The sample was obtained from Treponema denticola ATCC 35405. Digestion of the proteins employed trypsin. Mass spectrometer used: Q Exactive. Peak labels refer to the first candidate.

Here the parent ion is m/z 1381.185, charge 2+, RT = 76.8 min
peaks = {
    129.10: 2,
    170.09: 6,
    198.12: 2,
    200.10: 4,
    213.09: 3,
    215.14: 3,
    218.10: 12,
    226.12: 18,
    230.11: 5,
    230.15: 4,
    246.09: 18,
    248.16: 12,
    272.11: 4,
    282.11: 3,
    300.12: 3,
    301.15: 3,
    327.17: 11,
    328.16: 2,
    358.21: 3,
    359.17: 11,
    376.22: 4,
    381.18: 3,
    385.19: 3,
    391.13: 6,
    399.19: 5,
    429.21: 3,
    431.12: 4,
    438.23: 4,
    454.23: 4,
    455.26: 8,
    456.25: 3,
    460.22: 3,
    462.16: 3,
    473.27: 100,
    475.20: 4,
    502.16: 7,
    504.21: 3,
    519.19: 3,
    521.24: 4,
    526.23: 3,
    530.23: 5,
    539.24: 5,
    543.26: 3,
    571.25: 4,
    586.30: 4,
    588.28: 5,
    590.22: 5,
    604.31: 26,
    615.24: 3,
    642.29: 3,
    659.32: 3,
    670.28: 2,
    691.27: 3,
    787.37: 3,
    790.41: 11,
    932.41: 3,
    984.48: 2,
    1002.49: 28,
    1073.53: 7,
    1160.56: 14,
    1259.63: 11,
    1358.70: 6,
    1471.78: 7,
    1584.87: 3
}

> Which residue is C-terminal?
Residue: lysine (K).

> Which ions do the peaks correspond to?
{"y2": 248.16, "y3": 376.22, "y4": 473.27, "y5": 604.31, "y7": 790.41, "y9": 1002.49, "y10": 1073.53, "y11": 1160.56, "y12": 1259.63, "y13": 1358.70, "y14": 1471.78, "y15": 1584.87, "b2": 246.09, "b3": 359.17, "b4": 460.22, "b6": 588.28, "b7": 659.32, "b8": 787.37, "y1-H2O": 129.10, "y2-H2O": 230.15, "y3-H2O": 358.21, "y4-H2O": 455.26, "y4-NH3": 456.25, "y5-H2O": 586.30, "y9-H2O": 984.48, "b6-NH3": 571.25, "b7-NH3": 642.29, "a2": 218.10, "internal PQ-CO": 198.12, "internal AQ": 200.10, "internal PD": 213.09, "internal IT": 215.14, "internal PQ": 226.12, "internal QT": 230.11, "internal TGAA": 301.15, "internal PQT": 327.17, "internal QM[Oxidation]D": 391.13, "internal PDSV": 399.19, "internal AQM[Oxidation]D": 462.16, "internal PDSVM": 530.23}

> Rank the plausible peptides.
NMITGAAQM[Oxidation]DGAILVVSAPDSVMPQTK
Reliability: near certain

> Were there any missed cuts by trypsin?
No missed cleavages.

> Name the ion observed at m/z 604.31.
For m/z 604.31, the assignment is y5: the last 5 residues (MPQTK), charge 1+.